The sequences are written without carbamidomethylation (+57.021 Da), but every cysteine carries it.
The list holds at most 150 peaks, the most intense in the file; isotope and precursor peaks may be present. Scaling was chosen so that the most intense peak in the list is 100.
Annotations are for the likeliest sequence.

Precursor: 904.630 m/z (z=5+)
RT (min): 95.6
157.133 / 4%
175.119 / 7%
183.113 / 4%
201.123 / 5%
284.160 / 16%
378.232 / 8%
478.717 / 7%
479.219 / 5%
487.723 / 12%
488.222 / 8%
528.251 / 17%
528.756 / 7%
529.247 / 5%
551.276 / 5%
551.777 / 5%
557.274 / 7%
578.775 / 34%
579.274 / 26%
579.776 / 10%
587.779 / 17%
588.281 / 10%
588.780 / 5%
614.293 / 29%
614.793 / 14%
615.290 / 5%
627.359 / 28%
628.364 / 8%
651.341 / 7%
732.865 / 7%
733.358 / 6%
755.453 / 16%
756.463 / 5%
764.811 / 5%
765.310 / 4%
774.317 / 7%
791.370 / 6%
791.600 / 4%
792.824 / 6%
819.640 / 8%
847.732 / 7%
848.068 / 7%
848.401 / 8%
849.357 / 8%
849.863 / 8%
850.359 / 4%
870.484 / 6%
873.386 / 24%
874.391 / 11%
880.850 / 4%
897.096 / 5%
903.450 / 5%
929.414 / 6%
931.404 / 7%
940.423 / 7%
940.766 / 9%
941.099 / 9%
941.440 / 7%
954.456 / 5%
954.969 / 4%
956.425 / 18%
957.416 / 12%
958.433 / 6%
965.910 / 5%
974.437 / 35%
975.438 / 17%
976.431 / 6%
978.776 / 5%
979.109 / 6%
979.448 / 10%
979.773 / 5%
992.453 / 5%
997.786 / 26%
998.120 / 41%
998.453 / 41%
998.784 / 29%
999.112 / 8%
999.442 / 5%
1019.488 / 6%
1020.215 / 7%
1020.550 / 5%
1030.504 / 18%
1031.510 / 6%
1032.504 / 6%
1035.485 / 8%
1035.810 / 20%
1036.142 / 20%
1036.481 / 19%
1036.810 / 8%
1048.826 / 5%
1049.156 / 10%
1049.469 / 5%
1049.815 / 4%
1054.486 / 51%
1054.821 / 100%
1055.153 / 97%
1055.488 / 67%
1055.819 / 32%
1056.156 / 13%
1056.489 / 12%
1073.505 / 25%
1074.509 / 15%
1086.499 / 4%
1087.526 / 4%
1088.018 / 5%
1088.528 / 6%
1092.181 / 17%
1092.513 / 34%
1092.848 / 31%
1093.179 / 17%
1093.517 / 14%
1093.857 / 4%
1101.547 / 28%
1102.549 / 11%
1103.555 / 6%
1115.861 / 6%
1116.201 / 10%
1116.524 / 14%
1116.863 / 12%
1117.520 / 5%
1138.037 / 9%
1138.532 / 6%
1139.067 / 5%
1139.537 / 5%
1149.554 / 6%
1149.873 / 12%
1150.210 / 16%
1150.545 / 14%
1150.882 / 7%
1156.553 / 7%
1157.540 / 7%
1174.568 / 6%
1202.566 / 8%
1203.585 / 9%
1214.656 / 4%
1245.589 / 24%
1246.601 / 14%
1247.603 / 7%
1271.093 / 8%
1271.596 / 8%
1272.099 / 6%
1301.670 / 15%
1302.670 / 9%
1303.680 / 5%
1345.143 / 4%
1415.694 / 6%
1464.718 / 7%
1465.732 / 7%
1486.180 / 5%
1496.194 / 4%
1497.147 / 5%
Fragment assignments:
  175.119 y1 +R
  627.359 y5
  755.453 y6 +K
  378.232 y6++
  870.484 y7 +D
  1030.504 y8 +C
  1101.547 y9 +A
  551.276 y9++
  1214.656 y10 +I
  1301.670 y11 +S
  651.341 y11++
  1464.718 y12 +Y
  732.865 y12++
  954.456 y16++
  1087.526 y18++ +HE
  1138.037 y19++ +T
  1202.566 y20++ +E
  1271.093 y21++ +H
  847.732 y21+++
  940.423 y23+++ +MF
  978.776 y24+++ +D
  1496.194 y25++ +G
  997.786 y25+++
  1035.485 y26+++ +I
  1054.486 y27+++ +G
  1092.181 y28+++ +I
  1115.861 y29+++ +A
  1149.554 y30+++ +T
  774.317 b6
  873.386 b7 +V
  974.437 b8 +T
  487.723 b8++
  1073.505 b9 +V
  1174.568 b10 +T
  587.779 b10++
  1245.589 b11 +A
  1415.694 b13 +IG
  956.425 b8-H2O
  957.416 b8-NH3
  478.717 b8-H2O++
  528.251 b9-H2O++
  1156.553 b10-H2O
  1157.540 b10-NH3
  578.775 b10-H2O++
  614.293 b11-H2O++
  183.113 int. VT-H2O
  201.123 int. VT
  479.219 b8-H2O++ isotope
  488.222 b8++ isotope
  528.756 b9-H2O++ isotope
  551.777 y9++ isotope
  579.274 b10-H2O++ isotope
  579.776 b10-H2O++ 2nd isotope
  588.281 b10++ isotope
  588.780 b10++ 2nd isotope
  614.793 b11-H2O++ isotope
  615.290 b11-H2O++ 2nd isotope
  628.364 y5 isotope
  756.463 y6 isotope
  848.068 y21+++ isotope
  848.401 y21+++ 2nd isotope
  874.391 b7 isotope
  975.438 b8 isotope
  979.109 y24+++ isotope
  979.448 y24+++ 2nd isotope
  998.120 y25+++ isotope
  998.453 y25+++ 2nd isotope
  998.784 y25+++ 3rd isotope
  1031.510 y8 isotope
  1032.504 y8 2nd isotope
  1035.810 y26+++ isotope
  1036.142 y26+++ 2nd isotope
  1036.481 y26+++ 3rd isotope
  1054.821 y27+++ isotope
  1055.153 y27+++ 2nd isotope
  1055.488 y27+++ 3rd isotope
  1074.509 b9 isotope
  1088.018 y18++ isotope
  1088.528 y18++ 2nd isotope
  1092.513 y28+++ isotope
  1092.848 y28+++ 2nd isotope
  1093.179 y28+++ 3rd isotope
  1102.549 y9 isotope
  1103.555 y9 2nd isotope
  1116.201 y29+++ isotope
  1138.532 y19++ isotope
  1246.601 b11 isotope
  1247.603 b11 2nd isotope
  1271.596 y21++ isotope
  1272.099 y21++ 2nd isotope
  1302.670 y11 isotope
  1303.680 y11 2nd isotope
  1465.732 y12 isotope
Candidates, best first:
  (carb)-ALCDRDVTVTAIGIGDMFHETHESENLYSIACDKPQQVR: 55%
Observed mass: 4518.114 Da

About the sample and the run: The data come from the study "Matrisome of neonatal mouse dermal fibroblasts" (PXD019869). Sample origin: Mus musculus. Conditions of this sample: material: extracellular matrix deposited by neonatal dermal fibroblasts; genotype: wild type; extract: decellularized matrix, urea solubilized, deglycosylated, Lys-C/trypsin digest. The protein sample was treated with trypsin for digestion. Data acquired on LTQ Orbitrap Velos.